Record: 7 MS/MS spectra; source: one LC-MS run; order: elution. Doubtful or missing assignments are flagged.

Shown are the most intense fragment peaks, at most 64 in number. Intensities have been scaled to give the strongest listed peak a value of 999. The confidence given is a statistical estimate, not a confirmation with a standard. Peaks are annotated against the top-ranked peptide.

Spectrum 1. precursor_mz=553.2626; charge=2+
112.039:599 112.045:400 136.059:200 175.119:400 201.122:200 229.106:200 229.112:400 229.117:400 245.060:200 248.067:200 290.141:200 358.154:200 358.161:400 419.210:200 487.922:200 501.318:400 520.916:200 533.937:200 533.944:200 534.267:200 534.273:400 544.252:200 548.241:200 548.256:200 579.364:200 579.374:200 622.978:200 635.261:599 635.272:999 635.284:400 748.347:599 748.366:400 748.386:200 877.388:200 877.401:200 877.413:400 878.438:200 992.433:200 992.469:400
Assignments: 175.119 -> y1; 290.141 -> y2; 548.241 -> y4; 635.261 -> y5; 748.347 -> y6; 877.388 -> y7; 992.433 -> y8; 229.117 -> b2; 358.161 -> b3; 201.122 -> a2; 544.252 -> prec-H2O++
Plausible peptides:
* LDELSEEDR (confident)
Precursor mass error: +15.5 ppm
Intensity explained: 30%
Species: Chlamydomonas reinhardtii
Termini: one end was not made by the enzyme

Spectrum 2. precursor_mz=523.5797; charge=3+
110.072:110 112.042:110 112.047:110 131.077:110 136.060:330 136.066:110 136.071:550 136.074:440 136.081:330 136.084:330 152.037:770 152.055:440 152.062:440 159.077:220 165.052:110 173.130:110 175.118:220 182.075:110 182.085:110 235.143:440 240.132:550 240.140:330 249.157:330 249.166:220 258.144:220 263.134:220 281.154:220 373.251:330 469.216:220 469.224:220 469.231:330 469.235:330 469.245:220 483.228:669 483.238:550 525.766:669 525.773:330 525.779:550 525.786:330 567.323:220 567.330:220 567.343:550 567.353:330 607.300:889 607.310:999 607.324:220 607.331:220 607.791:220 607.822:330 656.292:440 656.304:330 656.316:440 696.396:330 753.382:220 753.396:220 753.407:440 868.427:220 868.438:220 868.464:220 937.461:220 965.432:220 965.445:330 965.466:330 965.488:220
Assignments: 175.118 -> y1; 373.251 -> y3; 567.330 -> y5; 753.396 -> y7; 868.427 -> y8; 656.292 -> y11++; 159.077 -> b2; 258.144 -> b3; 937.461 -> y9-H3PO4; 469.231 -> y9-H3PO4++; 525.773 -> y10-H3PO4++; 607.300 -> y11-H3PO4++; 240.132 -> b3-H2O; 110.072 -> imm(H); 136.074 -> imm(Y)
Plausible peptides:
* GTVYLS[Phospho]DGEGHVVR (confident)
Precursor mass error: +9.0 ppm
Intensity explained: 24%
Species: Chlamydomonas reinhardtii
Termini: one end was not made by the enzyme

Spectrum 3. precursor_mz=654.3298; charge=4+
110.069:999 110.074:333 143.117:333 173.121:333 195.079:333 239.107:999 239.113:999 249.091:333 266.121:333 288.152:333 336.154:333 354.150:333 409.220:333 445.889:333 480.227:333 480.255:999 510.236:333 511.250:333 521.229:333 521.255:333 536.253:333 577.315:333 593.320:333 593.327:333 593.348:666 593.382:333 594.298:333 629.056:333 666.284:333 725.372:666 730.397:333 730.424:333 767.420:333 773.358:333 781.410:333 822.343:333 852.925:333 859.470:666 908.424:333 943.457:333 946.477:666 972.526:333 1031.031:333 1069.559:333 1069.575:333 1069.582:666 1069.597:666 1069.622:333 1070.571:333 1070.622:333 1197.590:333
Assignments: 409.220 -> y3; 480.255 -> y4; 593.348 -> y5; 730.397 -> y6; 972.526 -> y8; 1069.582 -> y9; 852.925 -> y15++; 1031.031 -> y19++; 725.372 -> y20+++; 239.113 -> b2; 773.358 -> b15++; 908.424 -> y16-H2O++; 536.253 -> b5-H2O; 110.069 -> imm(H)
Plausible peptides:
* THDSIGLGEDGPTHQPIEHLASFR (probable)
Precursor mass error: +12.6 ppm
Intensity explained: 35%
Species: Chlamydomonas reinhardtii
Termini: one end was not made by the enzyme

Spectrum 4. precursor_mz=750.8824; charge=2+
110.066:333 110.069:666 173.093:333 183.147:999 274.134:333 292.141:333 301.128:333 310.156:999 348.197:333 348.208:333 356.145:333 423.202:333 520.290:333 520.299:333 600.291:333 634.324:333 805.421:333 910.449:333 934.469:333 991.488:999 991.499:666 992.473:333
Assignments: 173.093 -> y2; 310.156 -> y3; 520.290 -> y5; 805.421 -> y8; 934.469 -> y9; 991.488 -> y10; 292.141 -> y3-H2O
Plausible peptides:
* ANGGPLGEGLDPLHPG (probable)
Precursor mass error: +8.9 ppm
Intensity explained: 37%
Termini: one end was not made by the enzyme

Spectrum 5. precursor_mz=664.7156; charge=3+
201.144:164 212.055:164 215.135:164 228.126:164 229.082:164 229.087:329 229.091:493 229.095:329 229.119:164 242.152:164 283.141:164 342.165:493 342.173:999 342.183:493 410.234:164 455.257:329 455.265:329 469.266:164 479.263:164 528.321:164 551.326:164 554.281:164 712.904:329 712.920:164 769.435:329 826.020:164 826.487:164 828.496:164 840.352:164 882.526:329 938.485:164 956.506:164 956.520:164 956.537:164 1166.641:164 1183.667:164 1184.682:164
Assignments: 528.321 -> y5; 956.520 -> y9; 712.904 -> y14++; 769.435 -> y15++; 882.526 -> y17++; 229.095 -> b2; 342.173 -> b3; 455.257 -> b4; 551.326 -> b5-NH3; 242.152 -> IGA internal; 283.141 -> PNA internal
Plausible peptides:
* NNLLIGAINIENGKPNAVK (probable)
Precursor mass error: +4.3 ppm
Intensity explained: 38%
Species: Chlamydomonas reinhardtii
Termini: one end was not made by the enzyme

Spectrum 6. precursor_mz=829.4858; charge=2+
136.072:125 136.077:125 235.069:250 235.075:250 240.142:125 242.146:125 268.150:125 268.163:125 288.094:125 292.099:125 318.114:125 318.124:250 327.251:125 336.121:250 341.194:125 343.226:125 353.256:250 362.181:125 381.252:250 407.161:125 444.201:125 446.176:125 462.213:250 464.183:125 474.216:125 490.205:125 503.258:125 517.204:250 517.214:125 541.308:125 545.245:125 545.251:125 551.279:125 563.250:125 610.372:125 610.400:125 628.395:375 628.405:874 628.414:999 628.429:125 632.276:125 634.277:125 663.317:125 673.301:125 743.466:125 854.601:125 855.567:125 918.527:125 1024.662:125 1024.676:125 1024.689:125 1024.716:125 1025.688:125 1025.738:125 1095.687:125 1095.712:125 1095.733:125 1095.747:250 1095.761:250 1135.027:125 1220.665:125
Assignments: 628.405 -> y6; 1024.676 -> y10; 1095.712 -> y11; 336.121 -> b3; 407.161 -> b4; 464.183 -> b5; 563.250 -> b6; 634.277 -> b7; 610.400 -> y6-H2O; 318.114 -> b3-H2O; 446.176 -> b5-H2O; 545.245 -> b6-H2O; 673.301 -> b8-H2O; 268.163 -> IPG internal; 381.252 -> LIPG internal
Plausible peptides:
* TAM[Dioxidation]AGVAGILIPGLLTK (possible)

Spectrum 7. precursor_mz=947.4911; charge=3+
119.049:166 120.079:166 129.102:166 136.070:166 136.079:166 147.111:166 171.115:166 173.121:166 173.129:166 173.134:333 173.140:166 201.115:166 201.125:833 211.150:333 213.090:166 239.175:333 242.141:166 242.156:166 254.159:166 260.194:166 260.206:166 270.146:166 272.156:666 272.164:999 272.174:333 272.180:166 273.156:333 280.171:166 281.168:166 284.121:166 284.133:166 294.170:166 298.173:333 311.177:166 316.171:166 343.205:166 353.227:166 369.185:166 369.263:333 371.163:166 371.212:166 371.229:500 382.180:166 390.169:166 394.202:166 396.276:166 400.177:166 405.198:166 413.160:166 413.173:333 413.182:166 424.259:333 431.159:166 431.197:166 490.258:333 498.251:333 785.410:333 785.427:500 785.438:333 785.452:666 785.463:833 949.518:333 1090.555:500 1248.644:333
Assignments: 147.111 -> y1; 260.194 -> y2; 785.438 -> y7; 1090.555 -> y10; 201.125 -> b2; 272.164 -> b3; 371.229 -> b4; 129.102 -> y1-H2O; 424.259 -> b5-H2O; 949.518 -> b10-H2O; 173.129 -> a2; 431.159 -> M[Oxidation]PDA internal; 120.079 -> imm(F)
Plausible peptides:
* SIAVAEPLSVFVDTYGTGTM[Oxidation]PDAEILK (possible)

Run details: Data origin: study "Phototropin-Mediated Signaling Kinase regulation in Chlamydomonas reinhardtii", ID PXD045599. Source species: Chlamydomonas reinhardtii. The proteins had been digested by trypsin. The measurements were made on TripleTOF 5600.